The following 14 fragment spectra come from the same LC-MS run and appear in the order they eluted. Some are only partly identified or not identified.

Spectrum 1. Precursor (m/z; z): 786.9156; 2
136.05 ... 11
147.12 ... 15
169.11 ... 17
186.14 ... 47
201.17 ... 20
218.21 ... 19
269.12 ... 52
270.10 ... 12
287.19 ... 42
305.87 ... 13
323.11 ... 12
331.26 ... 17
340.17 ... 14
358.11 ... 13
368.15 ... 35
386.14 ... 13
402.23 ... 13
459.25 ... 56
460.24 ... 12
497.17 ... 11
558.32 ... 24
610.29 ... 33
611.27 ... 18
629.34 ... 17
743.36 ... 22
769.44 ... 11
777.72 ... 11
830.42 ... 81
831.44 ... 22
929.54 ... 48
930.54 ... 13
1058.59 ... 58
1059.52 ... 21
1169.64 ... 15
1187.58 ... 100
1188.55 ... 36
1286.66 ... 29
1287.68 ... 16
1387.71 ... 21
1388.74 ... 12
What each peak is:
* 147.12 = y1
* 169.11 = b2-NH3
* 186.14 = b2
* 201.17 = y2-NH3
* 218.21 = y2
* 269.12 = b3-H2O
* 287.19 = b3
* 331.26 = y3
* 368.15 = b4-H2O
* 386.14 = b4
* 402.23 = y4
* 459.25 = y5
* 460.24 = y5 M+1
* 497.17 = b5-H2O
* 558.32 = y6
* 629.34 = y7
* 743.36 = b7 or y8
* 777.72 = prec-H2O++
* 830.42 = y9 or b8
* 929.54 = y10
* 930.54 = y10 M+1
* 1058.59 = y11
* 1059.52 = y11 M+1
* 1169.64 = y12-H2O
* 1187.58 = y12
* 1188.55 = y12 M+1
* 1286.66 = y13
* 1287.68 = y13 M+1
* 1387.71 = y14
* 1388.74 = y14 M+1
Rank 1: GQTVEQ[+0.9840]VSNAVGALAK
Match confidence: 95%

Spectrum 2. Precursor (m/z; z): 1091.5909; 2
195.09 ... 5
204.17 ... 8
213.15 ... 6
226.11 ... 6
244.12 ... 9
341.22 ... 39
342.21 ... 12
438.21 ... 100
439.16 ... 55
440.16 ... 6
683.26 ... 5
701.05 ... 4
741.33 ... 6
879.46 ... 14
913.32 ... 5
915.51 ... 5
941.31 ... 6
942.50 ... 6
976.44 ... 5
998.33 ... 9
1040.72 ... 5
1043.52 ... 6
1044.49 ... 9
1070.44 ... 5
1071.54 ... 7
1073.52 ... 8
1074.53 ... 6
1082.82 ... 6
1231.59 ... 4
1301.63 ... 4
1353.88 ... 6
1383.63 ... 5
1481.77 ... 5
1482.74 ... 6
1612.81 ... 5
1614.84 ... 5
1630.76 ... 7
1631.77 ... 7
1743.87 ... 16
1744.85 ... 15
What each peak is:
* 195.09 = b2-H2O
* 213.15 = b2
* 226.11 = y2-H2O
* 244.12 = y2
* 341.22 = y3
* 342.21 = b3
* 438.21 = y4
* 741.33 = y13++
* 1070.44 = b10
* 1481.77 = y13
* 1612.81 = b15-H2O
* 1630.76 = b15
* 1631.77 = b15 M+1
* 1743.87 = b16
* 1744.85 = b16 M+1
Rank 1: VLEGDSVKLEC[+57.0215]Q[+0.9840]ISAIPPPK picked at isotope +1
Match confidence: 80%
Not ruled out: VLEGDSVKLEC[+57.0215]QISAIPPPK picked at isotope +2 - 10%
Either deamidation, or the instrument picked a heavier isotope.

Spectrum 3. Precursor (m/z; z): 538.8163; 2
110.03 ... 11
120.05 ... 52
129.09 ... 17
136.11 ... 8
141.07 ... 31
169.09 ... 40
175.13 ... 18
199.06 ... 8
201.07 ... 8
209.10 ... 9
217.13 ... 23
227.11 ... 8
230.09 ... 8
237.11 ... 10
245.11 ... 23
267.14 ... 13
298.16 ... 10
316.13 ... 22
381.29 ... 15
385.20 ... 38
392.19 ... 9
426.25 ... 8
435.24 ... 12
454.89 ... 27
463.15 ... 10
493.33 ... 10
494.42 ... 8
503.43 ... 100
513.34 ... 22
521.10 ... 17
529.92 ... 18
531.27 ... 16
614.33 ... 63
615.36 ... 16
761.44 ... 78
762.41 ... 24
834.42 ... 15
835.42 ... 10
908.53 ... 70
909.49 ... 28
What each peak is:
* 120.05 = Imm-F
* 141.07 = a2
* 169.09 = b2
* 175.13 = y1
* 298.16 = b3-H2O
* 316.13 = b3
* 381.29 = y6++
* 385.20 = y3
* 435.24 = a4
* 454.89 = y7++
* 463.15 = b4
* 503.43 = y8++
* 513.34 = y4
* 529.92 = prec-H2O++
* 614.33 = y5
* 615.36 = y5 M+1
* 761.44 = y6
* 762.41 = y6 M+1
* 908.53 = y7
* 909.49 = y7 M+1
Rank 1: APFFTKPLR
Match confidence: 99%

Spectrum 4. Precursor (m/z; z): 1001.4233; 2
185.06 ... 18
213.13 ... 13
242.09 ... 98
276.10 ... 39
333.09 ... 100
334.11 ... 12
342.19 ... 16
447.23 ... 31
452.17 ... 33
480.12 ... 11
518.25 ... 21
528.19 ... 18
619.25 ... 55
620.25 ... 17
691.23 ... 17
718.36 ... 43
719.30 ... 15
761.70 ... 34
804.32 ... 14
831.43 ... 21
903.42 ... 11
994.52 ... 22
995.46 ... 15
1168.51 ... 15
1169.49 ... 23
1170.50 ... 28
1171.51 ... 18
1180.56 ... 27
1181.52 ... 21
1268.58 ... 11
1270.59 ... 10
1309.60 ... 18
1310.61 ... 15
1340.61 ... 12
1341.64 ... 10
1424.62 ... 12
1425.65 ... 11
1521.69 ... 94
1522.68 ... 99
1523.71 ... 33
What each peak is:
* 276.10 = b2
* 333.09 = b3
* 447.23 = y4
* 452.17 = a4
* 480.12 = b4
* 518.25 = y5
* 619.25 = y6
* 620.25 = y6 M+1
* 718.36 = y7
* 719.30 = y7 M+1
* 761.70 = y14++
* 831.43 = y8
* 994.52 = y9
* 995.46 = y9 M+1
* 1170.50 = b10
* 1171.51 = b10 M+1
* 1180.56 = y11
* 1181.52 = y11 M+1
* 1309.60 = y12
* 1310.61 = y12 M+1
* 1424.62 = y13
* 1425.65 = y13 M+1
* 1521.69 = y14
* 1522.68 = y14 M+1
Rank 1: DC[+57.0215]GFPDEGEYIVTAGQDK picked at isotope +1
Match confidence: 35%
Not ruled out: none of these - 65%

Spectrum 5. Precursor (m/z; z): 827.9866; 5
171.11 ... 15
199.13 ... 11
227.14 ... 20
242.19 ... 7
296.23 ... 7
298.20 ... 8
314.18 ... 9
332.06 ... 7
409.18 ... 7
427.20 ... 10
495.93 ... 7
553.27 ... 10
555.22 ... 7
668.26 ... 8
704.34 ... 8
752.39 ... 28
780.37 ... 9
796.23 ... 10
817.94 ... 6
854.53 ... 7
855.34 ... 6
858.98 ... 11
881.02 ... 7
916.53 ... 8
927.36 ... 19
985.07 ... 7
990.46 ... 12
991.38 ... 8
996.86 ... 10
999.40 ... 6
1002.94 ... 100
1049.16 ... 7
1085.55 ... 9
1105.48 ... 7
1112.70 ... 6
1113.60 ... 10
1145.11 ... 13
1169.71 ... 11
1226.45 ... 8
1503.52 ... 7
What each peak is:
* 171.11 = b2
* 242.19 = b3
* 495.93 = y8++
* 553.27 = y4
* 555.22 = b6-H2O
* 668.26 = y5
* 704.34 = b7
* 780.37 = y20+++
* 796.23 = y6
* 881.02 = y15++
* 927.36 = y24+++
* 985.07 = y17++
* 990.46 = y8
* 991.38 = y8 M+1
* 996.86 = y26-H2O+++
* 999.40 = b10-H2O
* 1002.94 = y26+++
* 1049.16 = y18++
* 1105.48 = y9
* 1112.70 = y29+++
* 1113.60 = y19++
* 1145.11 = y30+++
* 1226.45 = y21++
Rank 1: AVASEDMPESLPEAEQLLQ[+0.9840]QHAGIKDEIDGHQDSYQR
Match confidence: 35%
Not ruled out: AVASEDMPESLPEAEQLLQQ[+0.9840]HAGIKDEIDGHQDSYQR - 25%; AVASEDMPESLPEAEQ[+0.9840]LLQQHAGIKDEIDGHQDSYQR - 15%; AVASEDMPESLPEAEQLLQQHAGIKDEIDGHQDSYQR picked at isotope +1 - 15%

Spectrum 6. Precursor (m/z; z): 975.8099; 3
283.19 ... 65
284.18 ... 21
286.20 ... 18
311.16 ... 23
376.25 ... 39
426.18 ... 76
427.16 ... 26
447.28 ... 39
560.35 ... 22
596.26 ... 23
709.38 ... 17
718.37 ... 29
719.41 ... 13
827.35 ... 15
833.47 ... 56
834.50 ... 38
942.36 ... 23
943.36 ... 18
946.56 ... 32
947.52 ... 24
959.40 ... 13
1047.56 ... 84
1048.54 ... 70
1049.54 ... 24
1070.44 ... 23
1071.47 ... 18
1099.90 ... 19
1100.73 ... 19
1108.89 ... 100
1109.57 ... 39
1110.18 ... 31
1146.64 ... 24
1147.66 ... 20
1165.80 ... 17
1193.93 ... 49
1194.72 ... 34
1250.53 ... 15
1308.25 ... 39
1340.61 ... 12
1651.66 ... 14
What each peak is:
* 283.19 = a2
* 311.16 = b2
* 376.25 = y3
* 426.18 = b3
* 427.16 = b3 M+1
* 447.28 = y4
* 560.35 = y5
* 596.26 = b5
* 709.38 = b6
* 718.37 = y7
* 719.41 = y7 M+1
* 833.47 = y8
* 834.50 = y8 M+1
* 946.56 = y9
* 947.52 = y9 M+1
* 1047.56 = y10
* 1048.54 = y10 M+1
* 1108.89 = y20++
* 1146.64 = y11
* 1147.66 = y11 M+1
* 1165.80 = y21++
* 1193.93 = y22++
* 1250.53 = y23++
* 1308.25 = y24++
* 1651.66 = b14
Rank 1: YFDLGLPN[+0.9840]RDQTDDQVTIDSALATQK
Match confidence: 40%
Not ruled out: YFDLGLPNRDQ[+0.9840]TDDQVTIDSALATQK - 35%; YFDLGLPNRDQTDDQ[+0.9840]VTIDSALATQK - 15%
Positional isomers that this scan does not fully resolve.

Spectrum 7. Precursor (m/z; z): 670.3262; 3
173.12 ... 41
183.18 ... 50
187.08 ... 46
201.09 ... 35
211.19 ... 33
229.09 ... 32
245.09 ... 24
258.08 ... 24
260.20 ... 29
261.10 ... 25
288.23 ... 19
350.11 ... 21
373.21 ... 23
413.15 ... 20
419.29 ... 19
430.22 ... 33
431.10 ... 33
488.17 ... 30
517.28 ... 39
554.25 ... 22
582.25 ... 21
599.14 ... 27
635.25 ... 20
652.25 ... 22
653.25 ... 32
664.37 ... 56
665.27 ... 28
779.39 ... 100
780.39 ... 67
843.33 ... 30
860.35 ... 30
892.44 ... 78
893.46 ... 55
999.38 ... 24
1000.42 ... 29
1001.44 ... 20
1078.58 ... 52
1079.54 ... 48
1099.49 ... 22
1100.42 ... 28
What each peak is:
* 187.08 = y3++
* 245.09 = b2
* 260.20 = y2
* 373.21 = y3
* 413.15 = b4-H2O
* 430.22 = y4
* 431.10 = b4
* 488.17 = b5
* 517.28 = y5
* 599.14 = b6-NH3
* 664.37 = y6
* 665.27 = y6 M+1
* 779.39 = y7
* 843.33 = b8-NH3
* 860.35 = b8
* 892.44 = y8
* 893.46 = y8 M+1
* 1078.58 = y10
* 1099.49 = b11-H2O
* 1100.42 = b11-NH3
Rank 1: R[+0.9840]SGEGQEDAGELDFSGLLK
Match confidence: 90%

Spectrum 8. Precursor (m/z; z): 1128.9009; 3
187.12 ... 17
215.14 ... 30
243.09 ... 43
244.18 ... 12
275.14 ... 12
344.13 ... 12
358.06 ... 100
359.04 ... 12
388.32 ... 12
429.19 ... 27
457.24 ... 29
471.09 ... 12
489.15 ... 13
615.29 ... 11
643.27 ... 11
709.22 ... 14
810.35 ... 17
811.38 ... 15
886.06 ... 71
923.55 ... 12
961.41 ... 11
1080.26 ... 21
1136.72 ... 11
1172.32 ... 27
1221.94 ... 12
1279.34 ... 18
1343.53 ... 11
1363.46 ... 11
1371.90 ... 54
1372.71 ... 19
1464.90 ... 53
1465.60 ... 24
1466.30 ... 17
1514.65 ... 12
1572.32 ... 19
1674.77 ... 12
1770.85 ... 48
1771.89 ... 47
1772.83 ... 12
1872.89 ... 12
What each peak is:
* 215.14 = a2
* 243.09 = b2
* 275.14 = y2
* 358.06 = b3
* 359.04 = b3 M+1
* 388.32 = y3
* 429.19 = a4
* 457.24 = b4
* 489.15 = y4
* 615.29 = a5
* 643.27 = b5
* 709.22 = y6
* 810.35 = y7
* 886.06 = y17++
* 923.55 = y8
* 1080.26 = y20++
* 1136.72 = y21++
* 1172.32 = y22++
* 1221.94 = y23++
* 1343.53 = y25++
* 1371.90 = y26++
* 1464.90 = y27++
* 1514.65 = y28++
* 1770.85 = y17
* 1771.89 = y17 M+1
Rank 1: IEDVWGENVALTWTPPKDD[-18.0106]GNAAITGYTIQK
Match confidence: 40%
Not ruled out: IEDVWGENVALTWTPPKD[-18.0106]DGNAAITGYTIQK - 40%; none of these - 20%
Positional isomers that this scan does not fully resolve.

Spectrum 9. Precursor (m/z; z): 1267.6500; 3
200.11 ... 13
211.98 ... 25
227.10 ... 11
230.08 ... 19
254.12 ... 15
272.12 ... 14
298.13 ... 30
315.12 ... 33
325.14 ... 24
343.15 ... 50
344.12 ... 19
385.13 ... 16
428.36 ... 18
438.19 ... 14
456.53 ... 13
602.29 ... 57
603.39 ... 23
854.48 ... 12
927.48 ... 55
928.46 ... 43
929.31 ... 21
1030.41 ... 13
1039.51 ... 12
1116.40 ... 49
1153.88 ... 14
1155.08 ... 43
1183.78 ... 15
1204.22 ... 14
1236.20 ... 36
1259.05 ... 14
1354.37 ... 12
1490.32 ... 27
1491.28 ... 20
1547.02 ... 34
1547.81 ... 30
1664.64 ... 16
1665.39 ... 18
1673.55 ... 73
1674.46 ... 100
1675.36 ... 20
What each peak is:
* 200.11 = y2-H2O
* 211.98 = b3-H2O
* 230.08 = b3
* 315.12 = a4
* 325.14 = b4-H2O
* 343.15 = b4
* 428.36 = a5
* 438.19 = b5-H2O
* 602.29 = y6
* 603.39 = y6 M+1
* 927.48 = y9
* 1116.40 = b22++
* 1153.88 = y32+++
* 1183.78 = y11
* 1236.20 = b24-H2O++
* 1490.32 = y27++
* 1547.02 = y28++
* 1664.64 = y31-H2O++ or y31-NH3++
* 1673.55 = y31++
Rank 1: ASAILPGVLGSETLSN[+0.9840]EVFQESEEEKQPEVPSSLAK
Match confidence: 20%
Not ruled out: ASAILPGVLGSETLSNEVFQ[+0.9840]ESEEEKQPEVPSSLAK - 15%; ASAILPGVLGSETLSNEVFQESEEEKQPEVPSSLAK picked at isotope +1 - 10%; none of these - 55%

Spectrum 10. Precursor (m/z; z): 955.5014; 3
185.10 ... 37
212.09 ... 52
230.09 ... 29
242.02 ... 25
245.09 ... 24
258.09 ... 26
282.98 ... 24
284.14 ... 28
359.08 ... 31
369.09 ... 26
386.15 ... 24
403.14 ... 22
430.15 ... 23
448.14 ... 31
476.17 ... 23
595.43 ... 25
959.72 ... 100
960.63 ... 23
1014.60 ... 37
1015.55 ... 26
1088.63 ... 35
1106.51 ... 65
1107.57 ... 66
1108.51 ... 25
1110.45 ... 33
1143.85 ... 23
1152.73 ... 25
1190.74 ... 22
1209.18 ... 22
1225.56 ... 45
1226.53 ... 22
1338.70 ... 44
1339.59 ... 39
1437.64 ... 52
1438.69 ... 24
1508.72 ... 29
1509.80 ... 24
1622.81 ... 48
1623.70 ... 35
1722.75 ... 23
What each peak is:
* 212.09 = b3-H2O
* 230.09 = b3
* 359.08 = b4-H2O
* 430.15 = b5-H2O
* 448.14 = b5
* 959.72 = y17++
* 1088.63 = y19++
* 1110.45 = y9
* 1143.85 = y20-H2O++ or y20-NH3++
* 1152.73 = y20++
* 1209.18 = y21++
* 1225.56 = y10
* 1226.53 = y10 M+1
* 1338.70 = y11
* 1339.59 = y11 M+1
* 1437.64 = y12
* 1438.69 = y12 M+1
* 1508.72 = y13
* 1509.80 = y13 M+1
* 1622.81 = y14
* 1623.70 = y14 M+1
Rank 1: ASAFALQEQ[+0.9840]PVVNAVIDDTTKEVVYR
Match confidence: 30%
Not ruled out: ASAFALQEQPVVNAVIDDTTKEVVYR picked at isotope +1 - 25%; ASAFALQEQPVVN[+0.9840]AVIDDTTKEVVYR - 20%; ASAFALQ[+0.9840]EQPVVNAVIDDTTKEVVYR - 5%; none of these - 20%

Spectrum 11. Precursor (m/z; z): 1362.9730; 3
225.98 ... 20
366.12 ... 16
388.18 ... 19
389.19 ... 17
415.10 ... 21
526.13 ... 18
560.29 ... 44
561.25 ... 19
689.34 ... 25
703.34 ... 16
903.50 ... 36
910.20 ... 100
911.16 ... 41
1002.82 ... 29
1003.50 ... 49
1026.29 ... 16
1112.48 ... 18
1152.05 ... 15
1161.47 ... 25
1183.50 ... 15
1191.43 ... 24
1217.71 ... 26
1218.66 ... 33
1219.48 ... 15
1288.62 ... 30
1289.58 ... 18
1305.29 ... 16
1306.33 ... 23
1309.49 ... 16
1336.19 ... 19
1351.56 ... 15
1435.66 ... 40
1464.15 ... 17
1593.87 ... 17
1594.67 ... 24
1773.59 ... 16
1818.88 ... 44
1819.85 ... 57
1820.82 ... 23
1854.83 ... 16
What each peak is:
* 388.18 = y3
* 526.13 = b5-NH3
* 560.29 = y5
* 561.25 = y5 M+1
* 689.34 = y6
* 903.50 = y8
* 910.20 = y17++
* 1003.50 = y18++
* 1112.48 = y10-H2O
* 1161.47 = b10
* 1183.50 = b21++
* 1217.71 = y11
* 1218.66 = b11 or y22++
* 1288.62 = y12
* 1289.58 = y12 M+1
* 1305.29 = y24++
* 1435.66 = y13
* 1593.87 = y15
* 1818.88 = y17
* 1819.85 = y17 M+1
Rank 1: QAIDDDC[+57.0215]NQTGQMTAGFLDWPQGTFASQVTLEGDKLK picked at isotope +1
Match confidence: 70%
Not ruled out: QAIDDDC[+57.0215]NQTGQMTAGFLDWPQ[+0.9840]GTFASQVTLEGDKLK - 10%; none of these - 20%

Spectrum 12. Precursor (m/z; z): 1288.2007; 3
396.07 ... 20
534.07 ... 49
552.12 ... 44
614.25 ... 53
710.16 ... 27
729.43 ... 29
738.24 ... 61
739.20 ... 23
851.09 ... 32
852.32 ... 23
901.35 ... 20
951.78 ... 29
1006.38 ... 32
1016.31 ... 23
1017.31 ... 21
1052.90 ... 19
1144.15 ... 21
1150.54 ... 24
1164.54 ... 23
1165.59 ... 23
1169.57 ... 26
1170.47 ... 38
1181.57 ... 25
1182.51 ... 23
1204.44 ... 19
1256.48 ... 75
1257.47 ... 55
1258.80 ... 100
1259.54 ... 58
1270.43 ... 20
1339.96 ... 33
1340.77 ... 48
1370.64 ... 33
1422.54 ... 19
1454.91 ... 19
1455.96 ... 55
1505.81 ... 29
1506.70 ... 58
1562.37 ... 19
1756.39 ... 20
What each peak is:
* 614.25 = y4
* 729.43 = y5
* 901.35 = b15++
* 1006.38 = y7
* 1169.57 = y8
* 1181.57 = y18++
* 1256.48 = y9
* 1257.47 = y9 M+1
* 1258.80 = y20++
* 1339.96 = y21++
* 1454.91 = y23++
* 1505.81 = y24++
* 1562.37 = y25++
Rank 1: CPYSCWLTTEYPGHYGEEMDMISYNYDYYIR
Match confidence: 90%

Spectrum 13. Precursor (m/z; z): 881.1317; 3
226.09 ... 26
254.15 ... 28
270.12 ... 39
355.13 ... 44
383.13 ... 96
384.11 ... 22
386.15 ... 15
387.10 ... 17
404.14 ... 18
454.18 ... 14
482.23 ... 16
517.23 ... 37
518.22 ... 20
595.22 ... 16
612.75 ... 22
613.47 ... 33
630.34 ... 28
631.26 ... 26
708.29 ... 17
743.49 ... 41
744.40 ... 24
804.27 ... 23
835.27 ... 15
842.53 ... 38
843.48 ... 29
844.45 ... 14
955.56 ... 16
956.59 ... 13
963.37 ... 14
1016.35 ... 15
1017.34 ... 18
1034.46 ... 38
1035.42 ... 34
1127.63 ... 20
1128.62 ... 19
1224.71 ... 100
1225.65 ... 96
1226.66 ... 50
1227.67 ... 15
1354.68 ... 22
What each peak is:
* 386.15 = y3-H2O
* 387.10 = y3-NH3
* 404.14 = y3
* 482.23 = b9++
* 517.23 = y4
* 595.22 = b12++
* 612.75 = y11++
* 630.34 = y5
* 743.49 = y6
* 744.40 = y6 M+1
* 804.27 = y15++
* 835.27 = b8
* 842.53 = y7
* 955.56 = y8
* 963.37 = b9
* 1017.34 = b10-NH3
* 1034.46 = b10
* 1127.63 = y10
* 1224.71 = y11
* 1225.65 = y11 M+1
Rank 1: ITFTGEADQAPGVEPGDIVLLLQEK picked at isotope +1
Match confidence: 90%

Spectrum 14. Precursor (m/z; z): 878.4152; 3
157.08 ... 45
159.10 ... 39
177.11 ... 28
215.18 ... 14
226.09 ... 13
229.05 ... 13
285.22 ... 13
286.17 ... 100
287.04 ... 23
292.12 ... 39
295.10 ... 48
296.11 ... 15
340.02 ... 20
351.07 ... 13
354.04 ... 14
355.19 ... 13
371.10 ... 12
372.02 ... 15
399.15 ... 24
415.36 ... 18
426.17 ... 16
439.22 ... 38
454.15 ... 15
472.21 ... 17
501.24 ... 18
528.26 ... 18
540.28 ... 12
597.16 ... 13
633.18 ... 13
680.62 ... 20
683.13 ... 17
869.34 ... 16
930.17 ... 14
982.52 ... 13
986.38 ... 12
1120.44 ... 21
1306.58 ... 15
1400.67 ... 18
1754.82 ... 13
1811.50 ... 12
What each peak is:
* 157.08 = b2
* 159.10 = Imm-W
* 286.17 = b3
* 295.10 = y2
* 399.15 = b4
* 439.22 = y4
* 528.26 = b5
* 986.38 = y9-H2O
Rank 1: GVEIEGPLSTETNWDIAHMISGFE picked at isotope +1
Match confidence: 85%
Not ruled out: none of these - 15%

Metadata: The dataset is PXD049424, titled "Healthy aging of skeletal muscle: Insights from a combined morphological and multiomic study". The sample was obtained from Homo sapiens. Label-free proteomic profiling of healthy human skeletal muscle biopsies from two groups, to describe molecular differences in muscle under physiological conditions. The proteomes of the two groups were compared as part of a combined morphological, transcriptomic and proteomic study. Sample details: material: skeletal muscle biopsy; clinical group: healthy (no neuromuscular disorder); extract: whole tissue protein lysate, tryptic digest. Enzyme used for proteolysis: trypsin. Acquired on Orbitrap Fusion Lumos with HCD. Fragment masses are of low resolution, good to about 0.5 m/z.